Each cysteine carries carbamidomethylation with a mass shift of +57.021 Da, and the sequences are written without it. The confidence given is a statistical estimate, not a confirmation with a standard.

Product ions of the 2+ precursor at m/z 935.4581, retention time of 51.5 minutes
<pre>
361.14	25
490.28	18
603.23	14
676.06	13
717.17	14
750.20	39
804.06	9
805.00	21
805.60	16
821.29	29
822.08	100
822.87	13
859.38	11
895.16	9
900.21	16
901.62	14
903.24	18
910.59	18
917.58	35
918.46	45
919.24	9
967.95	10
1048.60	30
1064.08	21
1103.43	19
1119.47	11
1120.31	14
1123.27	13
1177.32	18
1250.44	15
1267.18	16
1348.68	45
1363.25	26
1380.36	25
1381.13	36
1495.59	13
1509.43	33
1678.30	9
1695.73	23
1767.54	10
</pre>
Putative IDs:
  LNFM[Oxidation]GNEIGQFLEWR	0.99
Mods: oxidation on M4
Calculated monoisotopic mass: 1868.8880 Da
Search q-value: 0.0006
Organism: Trichococcus patagoniensis
Observed mass: 1868.902 Da
What each peak is:
m/z 361.14: y2
m/z 490.28: y3
m/z 603.23: y4
m/z 750.20: y5
m/z 1048.60: y8
m/z 1177.32: y9
m/z 1348.68: y11
m/z 1495.59: y12
m/z 1120.31: b10
m/z 1380.36: b12
m/z 1509.43: b13
m/z 1695.73: b14
m/z 676.06: b6-17
m/z 804.06: b7-18
m/z 1103.43: b10-17
m/z 1250.44: b11-17
m/z 822.08: b7 or y13(2+)

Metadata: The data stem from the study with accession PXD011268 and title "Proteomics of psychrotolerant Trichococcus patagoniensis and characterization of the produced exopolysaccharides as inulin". Sample from Trichococcus patagoniensis. Conditions of this sample: strain: DSM 18806T; material: cells; treatment: growth at 30 °C; extract: French press lysate, in-gel tryptic digest; fraction: gel slice a. enzyme=trypsin. Peptides were fragmented with CID and the spectra were recorded on LTQ Orbitrap. Fragment m/z values are accurate only to about 0.5.